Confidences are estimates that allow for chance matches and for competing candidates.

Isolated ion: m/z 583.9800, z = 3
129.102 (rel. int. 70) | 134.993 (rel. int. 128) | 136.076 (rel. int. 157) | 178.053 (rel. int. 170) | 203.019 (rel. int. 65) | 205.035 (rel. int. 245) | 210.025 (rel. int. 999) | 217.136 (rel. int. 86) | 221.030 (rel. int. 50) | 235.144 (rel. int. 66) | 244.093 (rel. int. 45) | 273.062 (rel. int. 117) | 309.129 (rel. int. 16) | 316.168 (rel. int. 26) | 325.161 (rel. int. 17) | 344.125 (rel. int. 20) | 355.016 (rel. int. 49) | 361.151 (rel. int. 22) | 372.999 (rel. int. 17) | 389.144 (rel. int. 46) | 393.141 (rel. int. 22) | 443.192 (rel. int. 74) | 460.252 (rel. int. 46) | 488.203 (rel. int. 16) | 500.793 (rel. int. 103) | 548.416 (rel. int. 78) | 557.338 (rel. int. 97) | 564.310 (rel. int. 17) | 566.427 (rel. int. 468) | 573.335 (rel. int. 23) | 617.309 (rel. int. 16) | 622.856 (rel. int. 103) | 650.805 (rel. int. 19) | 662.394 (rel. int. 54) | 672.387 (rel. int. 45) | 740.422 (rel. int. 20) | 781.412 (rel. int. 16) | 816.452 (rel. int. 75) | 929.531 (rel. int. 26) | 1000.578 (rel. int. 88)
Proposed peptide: ENYVMIAIDKIGAANK
Est. probability: 99%
Close rivals: none close
PTMs: none
Chemical formula: C77H128N20O24S
Calculated mass: 1748.9131 Da
Precursor mass error: +2.9 ppm
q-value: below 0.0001
Source protein: ATP-dependent RNA helicase glh-1 (glh-1, P34689)
Organism: Caenorhabditis elegans
Neutral mass: 1748.918 Da
Residues the ladder does not order: E1-N2, D9-K10, G12-K16
Labelled peaks: immonium Y 136.076 | y10(2+) 500.793 | y12(2+) 622.856 | y11(2+) 557.338 | y10 1000.578 | y8 816.452 | y1-18 129.102 | y5 460.252 | b3-18 389.144 | b2 244.093 | y13(2+) 672.387 | y9 929.531 | MIA internal 316.168 | y6 573.335

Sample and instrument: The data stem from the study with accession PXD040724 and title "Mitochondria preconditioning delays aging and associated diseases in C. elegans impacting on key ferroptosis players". The sample comes from Caenorhabditis elegans. Sample details: material: whole worms; extract: tryptic digest of worm lysate. Proteins were subjected to digestion with trypsin. The mass spectrometer used for acquisition was Q Exactive.